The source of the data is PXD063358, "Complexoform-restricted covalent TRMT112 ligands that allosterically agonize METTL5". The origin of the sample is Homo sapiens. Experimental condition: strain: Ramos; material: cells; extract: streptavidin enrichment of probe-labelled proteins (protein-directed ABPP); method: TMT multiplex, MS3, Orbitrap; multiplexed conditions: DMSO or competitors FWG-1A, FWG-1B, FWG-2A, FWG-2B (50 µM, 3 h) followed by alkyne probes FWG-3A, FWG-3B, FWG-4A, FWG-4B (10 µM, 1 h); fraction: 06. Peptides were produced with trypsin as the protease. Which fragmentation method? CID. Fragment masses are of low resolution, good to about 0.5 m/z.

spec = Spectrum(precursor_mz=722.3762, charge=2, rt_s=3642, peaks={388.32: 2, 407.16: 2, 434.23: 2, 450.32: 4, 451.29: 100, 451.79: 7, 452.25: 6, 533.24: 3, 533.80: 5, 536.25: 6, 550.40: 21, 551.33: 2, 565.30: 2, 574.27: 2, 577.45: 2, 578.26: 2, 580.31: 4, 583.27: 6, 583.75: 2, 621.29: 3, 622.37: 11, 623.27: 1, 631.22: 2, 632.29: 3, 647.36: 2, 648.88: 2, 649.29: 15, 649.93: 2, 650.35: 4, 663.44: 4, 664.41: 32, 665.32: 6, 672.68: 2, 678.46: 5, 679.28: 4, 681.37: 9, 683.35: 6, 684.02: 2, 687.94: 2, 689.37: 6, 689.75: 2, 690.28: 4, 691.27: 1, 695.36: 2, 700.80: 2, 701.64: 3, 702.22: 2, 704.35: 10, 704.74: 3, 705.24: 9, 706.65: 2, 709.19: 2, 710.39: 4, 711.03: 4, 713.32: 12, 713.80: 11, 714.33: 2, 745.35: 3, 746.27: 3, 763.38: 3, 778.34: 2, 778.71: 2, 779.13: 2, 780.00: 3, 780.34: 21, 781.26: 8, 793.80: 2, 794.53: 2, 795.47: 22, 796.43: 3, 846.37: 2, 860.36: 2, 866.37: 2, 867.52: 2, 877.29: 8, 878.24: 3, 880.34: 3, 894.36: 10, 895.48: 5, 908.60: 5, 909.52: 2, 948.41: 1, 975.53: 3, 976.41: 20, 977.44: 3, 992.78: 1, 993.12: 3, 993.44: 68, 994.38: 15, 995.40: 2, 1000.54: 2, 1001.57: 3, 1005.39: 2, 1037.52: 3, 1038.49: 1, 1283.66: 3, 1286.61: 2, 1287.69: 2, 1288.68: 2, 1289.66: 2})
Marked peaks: 451.29 -> y1; 993.44 -> b8; 664.41 -> y3; 795.47 -> y4; 780.34 -> b6; 550.40 -> y2; 976.41 -> b8-NH3; 994.38 -> b8 isotope; 649.29 -> b5; 713.32 -> prec-H2O++; 894.36 -> b7; 781.26 -> b6 isotope; 877.29 -> b7-NH3; 665.32 -> y3 isotope; 536.25 -> b4; 895.48 -> b7 isotope; 908.60 -> y5; 621.29 -> a5; 878.24 -> b7-NH3 isotope; 763.38 -> b6-NH3; 977.44 -> b8-NH3 isotope; 1037.52 -> y6; 632.29 -> b5-NH3; 796.43 -> y4 isotope; 551.33 -> y2 isotope; 631.22 -> b5-H2O; 909.52 -> y5 isotope; 1038.49 -> y6 isotope
Best hit: DYQELMNVK(+304.21)
How sure: confident, 99%
Mods: a TMTpro tag on K9
Calculated monoisotopic mass: 1442.7400 Da
Mass error: -1.5 ppm
Share of listed intensity explained: 64%
Neutral mass: 1442.738 Da
Stretches of unproven order: D1-Q3